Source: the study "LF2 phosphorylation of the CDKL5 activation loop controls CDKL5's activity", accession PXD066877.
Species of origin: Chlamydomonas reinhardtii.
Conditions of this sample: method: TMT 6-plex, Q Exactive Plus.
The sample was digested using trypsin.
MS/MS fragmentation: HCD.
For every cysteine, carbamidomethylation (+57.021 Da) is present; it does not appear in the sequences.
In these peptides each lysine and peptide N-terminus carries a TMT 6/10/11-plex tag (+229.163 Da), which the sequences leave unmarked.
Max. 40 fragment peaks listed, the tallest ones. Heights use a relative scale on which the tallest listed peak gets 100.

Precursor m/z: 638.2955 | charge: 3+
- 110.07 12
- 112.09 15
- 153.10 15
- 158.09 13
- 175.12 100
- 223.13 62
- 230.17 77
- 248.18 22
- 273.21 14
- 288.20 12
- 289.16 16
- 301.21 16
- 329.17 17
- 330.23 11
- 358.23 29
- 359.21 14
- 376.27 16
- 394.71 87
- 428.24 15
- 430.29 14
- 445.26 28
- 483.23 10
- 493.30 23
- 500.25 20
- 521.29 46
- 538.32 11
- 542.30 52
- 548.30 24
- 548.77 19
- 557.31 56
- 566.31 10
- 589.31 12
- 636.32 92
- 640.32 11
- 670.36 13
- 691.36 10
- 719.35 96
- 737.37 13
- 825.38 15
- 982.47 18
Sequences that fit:
* AGYDT(+79.97)PPSGTPDGGRR 0.98
Modified residues: phosphorylation on T5; Error: -1.7 ppm; Cleavages seen: 9 of 15; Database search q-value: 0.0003; Protein match: CCDC113/CCDC96 coiled-coil domain-containing protein (CHLRE_03g160050v5, A0A2K3DWC0); Precursor neutral mass: 1911.865 Da; Residues the ladder does not order: P7-T10, P11-D12, G13-R15
Fragment annotation: R-NH3 immonium = 112.09 | y1-NH3 = 158.09 | y1 = 175.12 | y4^2+ = 223.13 | whole tag = 230.17 | a1 = 273.21 | b1 = 301.21 | y6^2+ = 329.17 | a2 = 330.23 | b2 = 358.23 | y4-NH3 = 428.24 | y4 = 445.26 | int(PDGGR) = 483.23 | a3 = 493.30 | y10^2+ = 500.25 | b3 = 521.29 | y11^2+ = 548.77 | b4 = 636.32 | y6-NH3 = 640.32 | b5-H3PO4 = 719.35 | y10-NH3 = 982.47